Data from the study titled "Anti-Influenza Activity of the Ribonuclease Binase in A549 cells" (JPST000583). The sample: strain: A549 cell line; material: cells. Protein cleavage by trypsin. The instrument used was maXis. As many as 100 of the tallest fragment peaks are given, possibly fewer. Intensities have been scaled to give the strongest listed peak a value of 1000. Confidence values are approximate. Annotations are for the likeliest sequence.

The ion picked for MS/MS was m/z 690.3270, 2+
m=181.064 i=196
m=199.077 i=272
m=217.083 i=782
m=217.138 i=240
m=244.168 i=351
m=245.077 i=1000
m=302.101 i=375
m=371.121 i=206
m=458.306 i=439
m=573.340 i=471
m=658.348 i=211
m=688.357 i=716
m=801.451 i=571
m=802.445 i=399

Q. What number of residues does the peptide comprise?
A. Its length is 12 residues.

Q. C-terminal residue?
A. Arginine, written R.

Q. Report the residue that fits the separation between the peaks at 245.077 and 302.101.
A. Gap: 57.024 | Match: glycine (G) | Residue mass: 57.021

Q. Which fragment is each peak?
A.
ion	m/z
y4	458.306
y5	573.340
y6	688.357
y7	801.451
b2	245.077
b3	302.101
a2	217.083

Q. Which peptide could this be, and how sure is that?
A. DEGNYLDDALVR (prob. 0.99)

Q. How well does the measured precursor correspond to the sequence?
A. We calculate m/z 690.3255, so the error is +2.2 ppm.

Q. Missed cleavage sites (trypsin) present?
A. Zero missed sites.

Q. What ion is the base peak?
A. The peak at m/z 245.077 is assigned to b2, which represents the first 2 residues (DE), charge 1+.

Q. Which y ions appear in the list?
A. y4, y5, y6 and y7.